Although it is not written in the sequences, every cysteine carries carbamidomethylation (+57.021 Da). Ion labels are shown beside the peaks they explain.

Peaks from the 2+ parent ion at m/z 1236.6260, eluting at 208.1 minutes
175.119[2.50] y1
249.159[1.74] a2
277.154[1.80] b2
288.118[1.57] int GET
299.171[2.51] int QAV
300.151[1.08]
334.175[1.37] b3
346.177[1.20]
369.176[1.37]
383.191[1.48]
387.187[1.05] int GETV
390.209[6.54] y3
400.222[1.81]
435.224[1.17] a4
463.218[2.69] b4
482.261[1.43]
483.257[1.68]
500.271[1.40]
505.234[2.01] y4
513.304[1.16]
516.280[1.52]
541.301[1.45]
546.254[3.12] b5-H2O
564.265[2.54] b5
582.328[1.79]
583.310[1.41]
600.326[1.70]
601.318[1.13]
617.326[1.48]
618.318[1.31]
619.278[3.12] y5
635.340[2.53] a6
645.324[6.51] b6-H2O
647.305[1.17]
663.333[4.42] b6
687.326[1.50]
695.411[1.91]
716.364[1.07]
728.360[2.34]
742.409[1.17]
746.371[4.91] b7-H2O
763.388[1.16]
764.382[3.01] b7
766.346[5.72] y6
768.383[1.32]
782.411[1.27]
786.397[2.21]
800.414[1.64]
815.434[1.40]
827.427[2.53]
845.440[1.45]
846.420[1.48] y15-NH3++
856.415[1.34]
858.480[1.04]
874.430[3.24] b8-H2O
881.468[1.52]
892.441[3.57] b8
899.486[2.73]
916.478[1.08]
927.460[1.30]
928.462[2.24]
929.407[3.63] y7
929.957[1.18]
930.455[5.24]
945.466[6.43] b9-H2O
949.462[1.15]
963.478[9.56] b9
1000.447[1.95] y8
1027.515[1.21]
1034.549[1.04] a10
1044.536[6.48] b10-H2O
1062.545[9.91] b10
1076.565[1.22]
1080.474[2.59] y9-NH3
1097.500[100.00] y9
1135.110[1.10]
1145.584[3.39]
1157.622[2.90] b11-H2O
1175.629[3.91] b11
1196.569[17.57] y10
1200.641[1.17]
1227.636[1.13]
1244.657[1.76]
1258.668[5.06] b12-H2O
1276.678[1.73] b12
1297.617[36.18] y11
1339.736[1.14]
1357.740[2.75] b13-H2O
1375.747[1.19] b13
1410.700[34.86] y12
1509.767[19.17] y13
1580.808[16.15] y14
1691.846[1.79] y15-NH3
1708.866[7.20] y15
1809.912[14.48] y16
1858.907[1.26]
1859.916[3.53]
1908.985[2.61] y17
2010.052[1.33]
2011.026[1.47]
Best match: YLGETVTQAVITVPAYFNDSQR
Confidence: 0.99
Modifications: none | Theoretical neutral mass: 2471.2333 Da | Precursor mass error: +1.7 ppm | Explained intensity: 82% | Bonds covered: 19 of 21 | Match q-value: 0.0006 | Measured neutral mass: 2471.237 Da

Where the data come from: Sample details: organism: Synechococcus; treatment: cyanophage infection. The digestion used trypsin. Fragment spectra were generated by HCD and measured on Q Exactive.